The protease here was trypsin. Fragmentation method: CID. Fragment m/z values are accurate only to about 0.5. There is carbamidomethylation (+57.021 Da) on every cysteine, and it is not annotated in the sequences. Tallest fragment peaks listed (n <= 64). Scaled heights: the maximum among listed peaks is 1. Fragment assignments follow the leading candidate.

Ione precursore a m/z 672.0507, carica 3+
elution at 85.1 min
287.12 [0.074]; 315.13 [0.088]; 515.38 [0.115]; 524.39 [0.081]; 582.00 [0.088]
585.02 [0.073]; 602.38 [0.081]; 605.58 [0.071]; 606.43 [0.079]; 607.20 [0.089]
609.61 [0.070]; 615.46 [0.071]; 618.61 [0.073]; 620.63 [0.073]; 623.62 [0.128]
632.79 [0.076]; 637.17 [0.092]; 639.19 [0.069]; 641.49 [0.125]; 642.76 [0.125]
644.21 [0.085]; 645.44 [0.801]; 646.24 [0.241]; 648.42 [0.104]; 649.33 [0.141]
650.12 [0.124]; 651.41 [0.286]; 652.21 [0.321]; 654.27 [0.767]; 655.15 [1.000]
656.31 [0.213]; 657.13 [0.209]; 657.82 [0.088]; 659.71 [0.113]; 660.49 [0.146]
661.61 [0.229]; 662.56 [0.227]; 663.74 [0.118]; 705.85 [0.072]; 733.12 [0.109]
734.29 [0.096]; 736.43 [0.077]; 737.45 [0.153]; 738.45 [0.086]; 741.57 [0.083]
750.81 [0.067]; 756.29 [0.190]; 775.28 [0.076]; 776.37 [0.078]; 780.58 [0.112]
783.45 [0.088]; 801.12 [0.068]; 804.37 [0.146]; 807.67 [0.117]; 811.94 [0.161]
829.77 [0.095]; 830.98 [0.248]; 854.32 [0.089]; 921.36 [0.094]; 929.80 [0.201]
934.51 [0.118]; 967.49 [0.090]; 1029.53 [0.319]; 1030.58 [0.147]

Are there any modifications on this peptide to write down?
Negative.

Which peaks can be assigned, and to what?
y5 = 602.38 | y7 +AM = 804.37 | y9²⁺ +NE = 524.39 | y14²⁺ = 829.77 | y16²⁺ +SI = 929.80 | b7 = 741.57 | b8 +L = 854.32 | b9 +I = 967.49 | b12²⁺ +NEA = 641.49 | b17²⁺ = 934.51

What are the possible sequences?
  GVSILRDLINEAMDVKLK: 99%